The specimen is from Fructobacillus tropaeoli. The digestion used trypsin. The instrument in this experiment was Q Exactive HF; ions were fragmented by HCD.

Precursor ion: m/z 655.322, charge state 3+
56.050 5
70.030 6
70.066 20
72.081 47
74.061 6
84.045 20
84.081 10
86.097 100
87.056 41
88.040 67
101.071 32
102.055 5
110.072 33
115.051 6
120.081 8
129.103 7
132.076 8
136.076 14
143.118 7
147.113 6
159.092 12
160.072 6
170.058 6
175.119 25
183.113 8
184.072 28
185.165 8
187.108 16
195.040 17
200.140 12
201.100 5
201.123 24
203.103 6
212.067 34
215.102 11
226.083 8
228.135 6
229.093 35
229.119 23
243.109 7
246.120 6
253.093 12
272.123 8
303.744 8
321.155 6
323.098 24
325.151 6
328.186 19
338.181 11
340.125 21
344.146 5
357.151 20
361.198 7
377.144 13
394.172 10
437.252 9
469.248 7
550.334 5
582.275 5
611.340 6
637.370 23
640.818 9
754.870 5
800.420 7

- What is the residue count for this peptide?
  Its length is 16 residues.

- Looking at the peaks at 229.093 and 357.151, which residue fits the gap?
  Measured gap 128.058 versus residue mass 128.059: a match to glutamine (Q).

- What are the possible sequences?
  NNQVDIVEDHYSLVYR, 0.99

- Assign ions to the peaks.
  - immonium L/I, 86.097
- immonium D, 88.040
- immonium V, 72.081
- a1, 87.056
- b2, 229.093
- b2-NH3, 212.067
- immonium H, 110.072
- immonium Q, 101.071
- y1, 175.119
- int SL, 201.123
- int DI, 229.119
- y5, 637.370
- b3-NH3, 340.125
- b3, 357.151
- immonium E-H2O, 84.045
- int VDI, 328.186
- int VD-CO, 187.108
- immonium Y, 136.076
- int QV-CO, 200.140
- int DH, 253.093
- y2, 338.181
- int VD, 215.102
- y10++, 640.818
- y3, 437.252
- int SL-H2O, 183.113
- y7++, 469.248
- int NQ, 243.109
- y6, 800.420
- y2-NH3, 321.155
- int QV, 228.135
- immonium E, 102.055
- int VED, 344.146
- a2, 201.100
- y9-H2O++, 582.275
- y12++, 754.870
- y4, 550.334

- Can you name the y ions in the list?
  y1, y2, y3, y4, y5, y6, y7, y10 and y12.

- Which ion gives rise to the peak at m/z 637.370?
  The annotation at m/z 637.370 is y5, which stands for the last 5 residues (SLVYR), charge 1+.